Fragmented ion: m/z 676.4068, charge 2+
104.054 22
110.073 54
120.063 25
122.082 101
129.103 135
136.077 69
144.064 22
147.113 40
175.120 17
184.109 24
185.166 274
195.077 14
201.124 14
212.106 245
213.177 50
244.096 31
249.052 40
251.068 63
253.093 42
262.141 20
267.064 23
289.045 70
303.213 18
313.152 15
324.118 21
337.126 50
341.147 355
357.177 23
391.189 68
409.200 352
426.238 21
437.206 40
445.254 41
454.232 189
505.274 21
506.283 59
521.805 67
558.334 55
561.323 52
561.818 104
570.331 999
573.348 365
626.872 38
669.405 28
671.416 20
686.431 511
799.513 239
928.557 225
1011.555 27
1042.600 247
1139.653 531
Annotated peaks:
ion	m/z
y(10)(2+)	570.33
y(10)	1139.65
y(6)	686.43
y(5)	573.35
internal PNE	341.15
a(2)	185.17
y(9)	1042.60
y(7)	799.51
y(8)	928.56
internal IPNE	454.23
y(1)-18	129.10
y(10)-17(2+)	561.82
y(9)(2+)	521.81
y(10)-18(2+)	561.32
y(1)	147.11
y(11)(2+)	626.87
y(6)-17	669.41
internal NEI	357.18
y(2)	303.21
Possible sequences:
  VIPNEIIGNVRK, probability 0.99
Formula: C60H106N18O17 | Precursor mass error: +0.5 ppm | Share of listed intensity explained: 72% | Backbone bonds with an ion: 9 of 11 | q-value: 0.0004 | Order not fixed by the main ion series: G8-V10

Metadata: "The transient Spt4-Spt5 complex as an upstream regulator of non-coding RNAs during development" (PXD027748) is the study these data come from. This one is from Paramecium tetraurelia. Experimental condition: material: whole-cell extract; time: beginning of sexual cycle (meiosis); medium: WGP medium, then starved; extract: anti-FLAG immunoprecipitate. Protease: trypsin. Instrument = Q Exactive.